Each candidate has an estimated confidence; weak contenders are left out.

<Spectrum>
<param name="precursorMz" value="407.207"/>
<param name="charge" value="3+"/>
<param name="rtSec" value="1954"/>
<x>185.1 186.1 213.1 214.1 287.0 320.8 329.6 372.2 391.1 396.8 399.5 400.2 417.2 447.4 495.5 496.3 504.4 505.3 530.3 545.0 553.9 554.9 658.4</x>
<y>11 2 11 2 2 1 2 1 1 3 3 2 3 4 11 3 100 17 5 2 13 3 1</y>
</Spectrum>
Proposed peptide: IVNTAEHELGH
How sure: 0.99
Runners-up: none
Modified residues: none | Calculated mass: 1218.5993 Da | Intensity explained: 76% | Bond coverage: 3 of 10 | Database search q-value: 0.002 | Neutral mass: 1218.599 Da | Cleavage: one end was not made by the enzyme
What each peak is: 396.8 -> y7(2+), 447.4 -> y8(2+) +T, 553.9 -> y10(2+) +VN, 185.1 -> a2, 213.1 -> y2 or b2, 495.5 -> b9-H2O(2+) or y9-H2O(2+), 504.4 -> y9(2+) or b9(2+)

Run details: Species in the dataset: Streptococcus agalactiae FSL S3-026 and Streptococcus dysgalactiae subsp. equisimilis SK1249. Enzyme: trypsin. Expect fragment mass errors of up to 0.5 m/z.